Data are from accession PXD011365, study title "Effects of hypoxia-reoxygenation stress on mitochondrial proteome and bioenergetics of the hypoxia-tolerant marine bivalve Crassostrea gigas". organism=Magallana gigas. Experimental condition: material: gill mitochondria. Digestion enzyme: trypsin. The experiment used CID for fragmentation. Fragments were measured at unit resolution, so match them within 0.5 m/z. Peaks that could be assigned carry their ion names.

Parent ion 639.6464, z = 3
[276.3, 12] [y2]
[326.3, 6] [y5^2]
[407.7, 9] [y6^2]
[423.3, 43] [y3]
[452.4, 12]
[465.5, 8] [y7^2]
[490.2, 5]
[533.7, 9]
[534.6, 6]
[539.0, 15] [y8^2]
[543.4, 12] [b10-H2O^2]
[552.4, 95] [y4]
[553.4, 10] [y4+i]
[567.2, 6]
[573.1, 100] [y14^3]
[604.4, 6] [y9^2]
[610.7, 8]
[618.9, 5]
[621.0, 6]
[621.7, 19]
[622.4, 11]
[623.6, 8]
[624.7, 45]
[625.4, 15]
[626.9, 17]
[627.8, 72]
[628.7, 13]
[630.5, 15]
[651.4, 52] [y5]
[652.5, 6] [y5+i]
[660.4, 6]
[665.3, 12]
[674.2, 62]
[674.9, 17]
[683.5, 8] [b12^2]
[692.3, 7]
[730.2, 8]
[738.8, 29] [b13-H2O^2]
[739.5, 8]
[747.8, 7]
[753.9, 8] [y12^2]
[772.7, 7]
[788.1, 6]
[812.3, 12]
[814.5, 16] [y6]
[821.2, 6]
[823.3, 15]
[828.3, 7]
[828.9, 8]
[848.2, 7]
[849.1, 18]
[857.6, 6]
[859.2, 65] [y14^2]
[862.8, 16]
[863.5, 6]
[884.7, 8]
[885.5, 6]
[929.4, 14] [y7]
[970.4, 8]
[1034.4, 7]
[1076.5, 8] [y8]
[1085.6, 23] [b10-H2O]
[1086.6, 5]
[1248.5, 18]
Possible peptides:
1. EAPLKNGMFDYVEFTR [99%]
PTMs: none
Calculated monoisotopic mass: 1915.9138 Da
Precursor error: +1.8 ppm
Share of listed intensity explained: 49%